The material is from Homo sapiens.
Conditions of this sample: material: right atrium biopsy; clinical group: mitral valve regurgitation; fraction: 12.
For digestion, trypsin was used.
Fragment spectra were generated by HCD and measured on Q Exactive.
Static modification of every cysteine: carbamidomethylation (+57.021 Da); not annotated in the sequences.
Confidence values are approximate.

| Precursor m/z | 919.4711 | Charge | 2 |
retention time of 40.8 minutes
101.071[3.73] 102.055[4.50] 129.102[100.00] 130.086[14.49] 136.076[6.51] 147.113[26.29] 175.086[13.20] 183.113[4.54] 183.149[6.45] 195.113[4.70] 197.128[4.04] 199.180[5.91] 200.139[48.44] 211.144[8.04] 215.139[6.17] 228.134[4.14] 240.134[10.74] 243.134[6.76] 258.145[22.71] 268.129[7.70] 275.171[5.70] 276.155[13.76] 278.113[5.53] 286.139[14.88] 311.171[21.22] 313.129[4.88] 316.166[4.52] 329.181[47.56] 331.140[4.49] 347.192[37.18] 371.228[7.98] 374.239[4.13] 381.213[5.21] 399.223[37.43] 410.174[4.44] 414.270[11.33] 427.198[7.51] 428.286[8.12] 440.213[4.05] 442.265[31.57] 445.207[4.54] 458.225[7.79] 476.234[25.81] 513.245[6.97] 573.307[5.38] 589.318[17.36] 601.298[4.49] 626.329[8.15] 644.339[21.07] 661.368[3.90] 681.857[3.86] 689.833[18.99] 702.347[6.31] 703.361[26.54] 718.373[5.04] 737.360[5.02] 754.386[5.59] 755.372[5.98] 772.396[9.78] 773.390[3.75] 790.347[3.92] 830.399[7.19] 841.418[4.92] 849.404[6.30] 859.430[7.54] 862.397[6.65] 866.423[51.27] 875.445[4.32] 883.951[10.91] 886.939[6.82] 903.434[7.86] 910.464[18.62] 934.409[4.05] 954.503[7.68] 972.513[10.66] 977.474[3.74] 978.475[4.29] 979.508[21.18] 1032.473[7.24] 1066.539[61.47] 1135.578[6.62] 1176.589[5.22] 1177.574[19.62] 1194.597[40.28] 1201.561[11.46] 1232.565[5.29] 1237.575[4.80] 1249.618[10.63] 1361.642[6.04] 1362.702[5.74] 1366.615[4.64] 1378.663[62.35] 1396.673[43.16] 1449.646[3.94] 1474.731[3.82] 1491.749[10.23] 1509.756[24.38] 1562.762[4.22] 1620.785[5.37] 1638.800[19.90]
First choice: AKELW[+15.9949]QSIYNLEAEK - 0.90
Modifications: oxidation on W5
Formula: C83H128N20O27
Error: +1.0 ppm
Explained intensity: 78%
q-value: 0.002
Taxon: Homo sapiens
Annotation:
147.113	y1 +K
276.155	y2 +E
347.192	y3 +A
476.234	y4 +E
589.318	y5 +L
703.361	y6 +N
866.423	y7 +Y
979.508	y8 +I
1066.539	y9 +S
1194.597	y10 +Q
1396.673	y11 +W[+15.9949]
1509.756	y12 +L
1638.800	y13 +E
883.951	y14^2 +K
200.139	b2 +AK
329.181	b3 +E
442.265	b4 +L
644.339	b5 +W[+15.9949]
772.396	b6 +Q
859.430	b7 +S
972.513	b8 +I
1135.578	b9 +Y
1249.618	b10 +N
1362.702	b11 +L
681.857	b11^2
1491.749	b12 +E
129.102	y1-H2O
130.086	y1-NH3
258.145	y2-H2O
458.225	y4-H2O
849.404	y7-NH3
1176.589	y10-H2O
1177.574	y10-NH3
1378.663	y11-H2O
689.833	y11-H2O^2
1620.785	y13-H2O
875.445	y14-NH3^2
183.113	b2-NH3
311.171	b3-H2O
626.329	b5-H2O
754.386	b6-H2O
841.418	b7-H2O
954.503	b8-H2O
1474.731	b12-NH3
414.270	a4
910.464	precursor-H2O^2
215.139	internal EL-CO
228.134	internal NL
243.134	internal EL
278.113	internal YN
316.166	internal LW[+15.9949]
331.140	internal W[+15.9949]Q
371.228	internal KEL
427.198	internal ELW[+15.9949]-H2O
445.207	internal ELW[+15.9949]
101.071	imm. Q
102.055	imm. E
136.076	imm. Y